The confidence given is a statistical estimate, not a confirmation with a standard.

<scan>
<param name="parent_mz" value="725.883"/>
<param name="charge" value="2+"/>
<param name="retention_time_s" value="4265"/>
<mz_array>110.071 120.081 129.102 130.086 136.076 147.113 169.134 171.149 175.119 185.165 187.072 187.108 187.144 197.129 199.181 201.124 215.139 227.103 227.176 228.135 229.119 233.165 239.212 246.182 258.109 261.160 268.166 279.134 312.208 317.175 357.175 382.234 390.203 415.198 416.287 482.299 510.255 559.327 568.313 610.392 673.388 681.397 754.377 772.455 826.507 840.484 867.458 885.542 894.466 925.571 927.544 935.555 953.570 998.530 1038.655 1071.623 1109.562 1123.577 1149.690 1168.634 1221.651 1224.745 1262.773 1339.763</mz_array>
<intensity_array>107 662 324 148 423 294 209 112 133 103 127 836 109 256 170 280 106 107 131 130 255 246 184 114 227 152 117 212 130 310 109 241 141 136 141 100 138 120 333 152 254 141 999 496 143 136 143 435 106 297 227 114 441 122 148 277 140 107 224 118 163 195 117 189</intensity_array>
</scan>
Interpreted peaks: y6 754.377 | imm(F) 120.081 | y1-H2O 129.102 | y1 147.113 | a2 201.124 | b2 229.119 | y1-NH3 130.086 | y7 867.458 | y9 1109.562 | y4 510.255
ID: LDLNQIPFSFEK (prob. 99%)
Chemical formula: C68H103N15O20
Share of listed intensity explained: 24%
Backbone bonds with an ion: 6 of 11
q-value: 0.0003
Neutral mass: 1449.751 Da
Order taken from the database: L1-D2, N4-Q5, P7-F8, S9-E11

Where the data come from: Sonication lysis, ultracentrifugation into soluble and membrane fractions, RapiGest, reduction/alkylation, Trypsin/LysC digestion, C18 stage tip; nanoLC C18 150 min gradient on Orbitrap Exploris 480, DDA top10 HCD. Protease: trypsin. Tandem mass spectra were obtained on Orbitrap Exploris 480.